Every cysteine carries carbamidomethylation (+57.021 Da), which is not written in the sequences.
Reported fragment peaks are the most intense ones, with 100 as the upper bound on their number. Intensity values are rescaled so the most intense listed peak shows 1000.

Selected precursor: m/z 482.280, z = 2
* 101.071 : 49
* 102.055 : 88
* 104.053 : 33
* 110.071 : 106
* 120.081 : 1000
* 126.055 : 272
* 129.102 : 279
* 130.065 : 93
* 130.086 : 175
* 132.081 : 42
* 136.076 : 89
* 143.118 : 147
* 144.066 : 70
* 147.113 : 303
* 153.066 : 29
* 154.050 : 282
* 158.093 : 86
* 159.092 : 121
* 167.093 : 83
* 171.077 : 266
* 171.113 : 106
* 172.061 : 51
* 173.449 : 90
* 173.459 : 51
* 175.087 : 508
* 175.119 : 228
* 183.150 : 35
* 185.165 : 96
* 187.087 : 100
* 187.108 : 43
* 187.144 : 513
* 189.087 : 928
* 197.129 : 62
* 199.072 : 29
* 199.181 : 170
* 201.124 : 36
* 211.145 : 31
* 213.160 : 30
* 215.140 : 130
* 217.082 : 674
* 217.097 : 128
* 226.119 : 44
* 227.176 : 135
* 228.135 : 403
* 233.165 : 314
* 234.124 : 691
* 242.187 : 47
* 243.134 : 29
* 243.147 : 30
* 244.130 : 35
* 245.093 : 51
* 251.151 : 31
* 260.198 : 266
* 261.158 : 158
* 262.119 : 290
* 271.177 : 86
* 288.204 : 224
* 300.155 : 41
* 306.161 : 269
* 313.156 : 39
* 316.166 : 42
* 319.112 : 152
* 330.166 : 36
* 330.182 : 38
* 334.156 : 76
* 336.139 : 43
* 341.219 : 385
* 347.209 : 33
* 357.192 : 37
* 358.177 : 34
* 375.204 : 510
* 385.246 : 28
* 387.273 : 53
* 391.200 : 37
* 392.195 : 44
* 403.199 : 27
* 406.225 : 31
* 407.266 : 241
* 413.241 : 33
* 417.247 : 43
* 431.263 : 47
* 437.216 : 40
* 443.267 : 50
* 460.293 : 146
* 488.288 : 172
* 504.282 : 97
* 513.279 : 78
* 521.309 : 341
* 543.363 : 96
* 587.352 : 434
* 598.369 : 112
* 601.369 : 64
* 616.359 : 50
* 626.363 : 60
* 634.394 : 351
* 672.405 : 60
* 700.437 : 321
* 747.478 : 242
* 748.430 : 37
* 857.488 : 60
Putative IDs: {"SEIINFLK": "99%"}
Molecular formula: C45H74N10O13
Monoisotopic mass: 962.5437 Da
Bond coverage: 6 of 7
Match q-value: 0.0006
Protein's organism: Fusobacterium nucleatum
Measured neutral mass: 962.545 Da
Order taken from the database: S1-E2
Peak annotations: 102.055 (imm(E)), 120.081 (imm(F)), 129.102 (y1-H2O), 130.086 (y1-NH3), 147.113 (y1), 189.087 (a2), 199.072 (b2-H2O), 217.082 (b2), 242.187 (y2-H2O), 260.198 (y2), 261.158 (y4^2), 330.166 (b3), 341.219 (int(IIN)), 407.266 (y3), 488.288 (int(IINF)), 504.282 (y4-NH3), 521.309 (y4), 634.394 (y5), 747.478 (y6)
Further peaks fit a co-eluting peptide: NFIGLELR/2 at m/z 481.28, with 175.119 (y1), 262.119 (b2), 288.204 (y2), 375.204 (b3), 417.247 (y3), 587.352 (y5), 700.437 (y6)

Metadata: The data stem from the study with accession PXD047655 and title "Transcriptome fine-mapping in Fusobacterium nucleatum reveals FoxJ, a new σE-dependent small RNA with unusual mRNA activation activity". Taxonomy: Fusobacterium nucleatum subsp. nucleatum ATCC 23726. Sample conditions: strain: ATCC 23726; material: cells; genome: NZ_CP028109.1. Proteins were digested with trypsin. Mass spectrometer: Orbitrap Fusion. Fragmentation method: HCD.